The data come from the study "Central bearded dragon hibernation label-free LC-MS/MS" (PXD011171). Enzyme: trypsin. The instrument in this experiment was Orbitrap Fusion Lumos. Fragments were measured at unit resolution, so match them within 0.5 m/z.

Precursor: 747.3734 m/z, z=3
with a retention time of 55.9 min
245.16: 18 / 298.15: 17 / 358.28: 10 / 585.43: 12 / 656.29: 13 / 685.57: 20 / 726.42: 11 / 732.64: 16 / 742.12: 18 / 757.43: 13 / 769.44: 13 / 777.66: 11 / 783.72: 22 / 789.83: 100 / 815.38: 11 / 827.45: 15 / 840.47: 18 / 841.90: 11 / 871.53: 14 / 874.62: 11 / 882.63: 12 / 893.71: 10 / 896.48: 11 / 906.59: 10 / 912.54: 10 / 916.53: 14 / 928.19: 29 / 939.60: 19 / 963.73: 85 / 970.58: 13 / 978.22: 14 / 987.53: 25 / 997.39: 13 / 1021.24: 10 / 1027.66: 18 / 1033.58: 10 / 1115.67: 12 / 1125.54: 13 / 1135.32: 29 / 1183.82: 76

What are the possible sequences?
WKAGDEAGYFKAEMAPIEVK - 99%

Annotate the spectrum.
298.15 b2-NH3 | 358.28 a3 or y3-NH3 | 585.43 y5 | 656.29 y6 | 685.57 y19 3+ | 742.12 y13 2+ | 769.44 y7-H2O | 777.66 y14 2+ | 815.38 b8 | 841.90 y15 2+ | 916.53 y8 | 928.19 y17 2+ | 963.73 y18 2+ | 987.53 y9 | 1027.66 y19 2+ | 1115.67 y10 | 1125.54 b10

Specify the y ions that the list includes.
y5, y6, y8, y9, y10, y13, y14, y15, y17, y18 and y19.

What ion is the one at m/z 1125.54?
mz=1125.54; ion=b10; description=the first 10 residues (WKAGDEAGYF), charge 1+